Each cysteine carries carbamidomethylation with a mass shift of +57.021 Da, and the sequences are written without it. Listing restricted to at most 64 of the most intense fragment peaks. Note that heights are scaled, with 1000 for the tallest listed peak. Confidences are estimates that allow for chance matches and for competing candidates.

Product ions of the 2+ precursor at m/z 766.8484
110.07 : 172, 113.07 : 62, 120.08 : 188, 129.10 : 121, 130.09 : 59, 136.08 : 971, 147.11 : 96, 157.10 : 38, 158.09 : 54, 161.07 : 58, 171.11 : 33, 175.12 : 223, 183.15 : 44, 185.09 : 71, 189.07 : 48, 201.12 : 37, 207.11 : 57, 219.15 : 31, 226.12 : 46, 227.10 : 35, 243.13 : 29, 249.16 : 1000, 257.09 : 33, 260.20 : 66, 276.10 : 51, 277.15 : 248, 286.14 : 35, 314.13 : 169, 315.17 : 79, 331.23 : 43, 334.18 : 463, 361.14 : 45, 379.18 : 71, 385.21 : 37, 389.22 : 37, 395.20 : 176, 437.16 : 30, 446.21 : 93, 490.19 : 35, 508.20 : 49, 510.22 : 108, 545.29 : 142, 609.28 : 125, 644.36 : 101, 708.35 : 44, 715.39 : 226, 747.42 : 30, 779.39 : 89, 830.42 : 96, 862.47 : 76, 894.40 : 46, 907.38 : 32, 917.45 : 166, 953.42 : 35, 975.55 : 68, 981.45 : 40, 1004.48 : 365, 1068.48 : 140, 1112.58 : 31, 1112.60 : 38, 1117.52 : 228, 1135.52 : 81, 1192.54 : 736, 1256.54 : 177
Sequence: YIGMSSDAVVMGM(+15.99)R, fairly high, 90%; or YIGMSSDAVVM(+15.99)GMR, very low, 5%
Same sequence; the site is what is uncertain.
Modifications: oxidation on M13; Chemical formula: C63H105N17O21S3; Calculated monoisotopic mass: 1531.6833 Da; Precursor error: -0.7 ppm; Share of listed intensity explained: 72%; Bond coverage: 10 of 13; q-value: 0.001; Observed mass: 1531.682 Da; Residues the ladder does not order: Y1-I2, S6-D7, G12-M13
Fragment matches, assuming the first: {"136.08": "Y immonium", "158.09": "y1-17", "161.07": "int. GM-28", "171.11": "int. IG", "175.12": "y1", "189.07": "int. GM", "249.16": "a2", "276.10": "int. GMS", "277.15": "b2", "286.14": "int. DAV", "334.18": "b3", "361.14": "int. SSDA", "379.18": "y3", "385.21": "int. DAVV", "446.21": "y4-64", "510.22": "y4", "545.29": "y5-64", "609.28": "y5", "644.36": "y6-64", "708.35": "y6", "715.39": "y7-64", "779.39": "y7", "830.42": "y8-64", "917.45": "y9-64", "981.45": "y9", "1004.48": "y10-64", "1068.48": "y10", "1135.52": "y11-64", "1192.54": "y12-64", "1256.54": "y12"}

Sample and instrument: The study covers Spodoptera frugiperda and Trichoplusia ni. Proteolysis: trypsin. Charge deconvolution was applied to those fragments whose charge was readable.